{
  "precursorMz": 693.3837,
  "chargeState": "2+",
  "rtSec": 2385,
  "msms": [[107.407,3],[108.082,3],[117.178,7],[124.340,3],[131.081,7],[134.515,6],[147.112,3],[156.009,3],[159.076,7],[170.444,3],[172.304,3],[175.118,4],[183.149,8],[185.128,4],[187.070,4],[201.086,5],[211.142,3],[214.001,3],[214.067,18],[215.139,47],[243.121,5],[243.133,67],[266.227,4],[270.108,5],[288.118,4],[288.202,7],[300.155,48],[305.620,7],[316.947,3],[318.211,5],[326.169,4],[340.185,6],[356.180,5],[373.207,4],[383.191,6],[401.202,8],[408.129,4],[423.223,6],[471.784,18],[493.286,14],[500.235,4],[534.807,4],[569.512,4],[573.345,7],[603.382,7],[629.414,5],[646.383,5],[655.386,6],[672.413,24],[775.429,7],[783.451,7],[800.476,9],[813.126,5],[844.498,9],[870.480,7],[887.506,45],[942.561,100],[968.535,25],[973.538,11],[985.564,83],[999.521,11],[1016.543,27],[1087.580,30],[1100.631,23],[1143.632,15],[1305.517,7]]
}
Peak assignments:
147.112 → y1
318.211 → y2
646.383 → y5
775.429 → y6
985.564 → y8
493.286 → y8 2+
1143.632 → y10
243.133 → b2
300.155 → b3
401.202 → b4
968.535 → y8-NH3
534.807 → y9-H2O 2+
383.191 → b4-H2O
215.139 → a2
373.207 → a4
270.108 → internal-EGT-H2O
288.118 → internal-EGT
340.185 → internal-PLE
Proposed peptides: {"IEGTPLETVQK(carb)K": 0.80, "IEGTPLETVQKK(carb)": 0.10}
Organism: Mus musculus

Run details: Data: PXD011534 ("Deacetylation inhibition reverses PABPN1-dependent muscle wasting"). Organism(s): Mus musculus. Experimental condition: genotype: PABPN1 knockdown (shRNA); extract: acetyl-lysine peptide enrichment. The digestion used trypsin. The measurements were made on Q Exactive.